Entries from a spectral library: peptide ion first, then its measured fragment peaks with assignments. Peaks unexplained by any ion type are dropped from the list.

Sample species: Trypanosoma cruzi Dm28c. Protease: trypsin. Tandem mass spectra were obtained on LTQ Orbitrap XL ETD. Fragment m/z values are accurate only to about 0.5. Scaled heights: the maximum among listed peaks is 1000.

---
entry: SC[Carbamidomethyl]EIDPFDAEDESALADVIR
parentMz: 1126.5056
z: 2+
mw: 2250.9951
mz: [377.17, 387.50, 490.27, 502.37, 573.49, 605.28, 686.54, 757.52, 824.54, 844.61, 845.59, 849.43, 882.03, 964.46, 973.60, 974.80, 1035.55, 1088.66, 1089.58, 1217.59, 1218.66, 1261.53, 1288.64, 1289.68, 1403.64, 1404.74, 1408.59, 1495.59, 1550.70, 1551.82, 1566.65, 1630.86, 1647.72, 1648.73, 1679.55, 1762.85, 1763.85, 1865.71, 1866.73]
intensity: [51, 111, 77, 160, 174, 159, 218, 109, 222, 233, 122, 50, 119, 141, 230, 62, 186, 604, 88, 495, 93, 60, 410, 154, 228, 109, 192, 93, 53, 59, 48, 46, 1000, 497, 90, 557, 256, 65, 50]
ann: ["b3", "y3", "b4", "y4", "y5", "b5", "y6", "y7", "y15^2", "y8", "y8 13C", "b7", "y16^2", "b8", "y9", "y9 13C", "b9", "y10", "y10 13C", "y11", "y11 13C", "b11-18", "y12", "y12 13C", "y13", "y13 13C", "b12", "b13", "y14", "y14 13C", "b14", "y15-17", "y15", "y15 13C", "b15", "y16", "y16 13C", "b17", "b17 13C"]
Probability correct: 0.99

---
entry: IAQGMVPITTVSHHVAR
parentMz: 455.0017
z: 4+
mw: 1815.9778
mz: [185.13, 313.16, 406.76, 501.25, 502.30, 504.41, 545.16, 560.96, 568.88, 583.34, 609.53, 697.42, 698.42, 753.12]
intensity: [53, 29, 1000, 131, 146, 521, 344, 94, 184, 28, 700, 36, 18, 69]
ann: ["b2", "b3", "y11^3", "b5", "y14^3", "y9^2", "y15^3", "y10^2", "y16^3", "b6-17", "y11^2", "b7", "b7 13C", "y14^2"]
Probability correct: 0.99